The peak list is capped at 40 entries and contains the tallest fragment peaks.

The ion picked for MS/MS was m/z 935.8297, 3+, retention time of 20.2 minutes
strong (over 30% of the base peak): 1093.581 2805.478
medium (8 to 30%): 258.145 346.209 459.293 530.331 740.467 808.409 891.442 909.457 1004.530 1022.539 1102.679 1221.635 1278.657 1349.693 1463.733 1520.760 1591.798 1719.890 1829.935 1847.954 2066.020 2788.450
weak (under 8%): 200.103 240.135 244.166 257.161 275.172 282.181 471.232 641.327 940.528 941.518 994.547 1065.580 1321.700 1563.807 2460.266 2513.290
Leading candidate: DAQRHSLTLAQGANGAKQW(+31.99)PLALAQK
Match confidence: 90%
Close rivals: none close
Mods: dioxidation on W19; Chemical formula: C121H197N39O38; Precursor mass error: -0.3 ppm; Matched intensity: 90%; Bonds covered: 18 of 25; Protein: Chitin-binding protein CbpD (cbpD, Q9I589); Organism: Pseudomonas aeruginosa; Measured neutral mass: 2804.467 Da
Identified fragments: 275.17: y_2; 346.21: y_3; 459.29: y_4; 530.33: y_5; 740.47: y_7; 471.23: b_4; 808.41: b_7; 909.46: b_8; 1022.54: b_9; 1093.58: b_10; 1221.64: b_11; 1278.66: b_12; 1349.69: b_13; 1463.73: b_14; 1520.76: b_15; 1591.80: b_16; 1719.89: b_17; 1847.95: b_18; 2066.02: b_19; 2460.27: b_23; 257.16: y_2-H2O; 258.15: y_2-NH3; 941.52: y_8-NH3; 891.44: b_8-H2O; 1004.53: b_9-H2O; 1829.94: b_18-H2O; 2513.29: b_24-H2O; 994.55: a_9; 1065.58: a_10; 1321.70: a_13; 1563.81: a_16; 2805.48: precursor; 200.10: AQ internal; 282.18: PLA internal

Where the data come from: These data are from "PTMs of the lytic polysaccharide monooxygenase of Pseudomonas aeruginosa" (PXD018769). Taxon: Pseudomonas aeruginosa. Experimental condition: material: purified CbpD protein. Digestion of the proteins employed trypsin. Spectra from Q Exactive.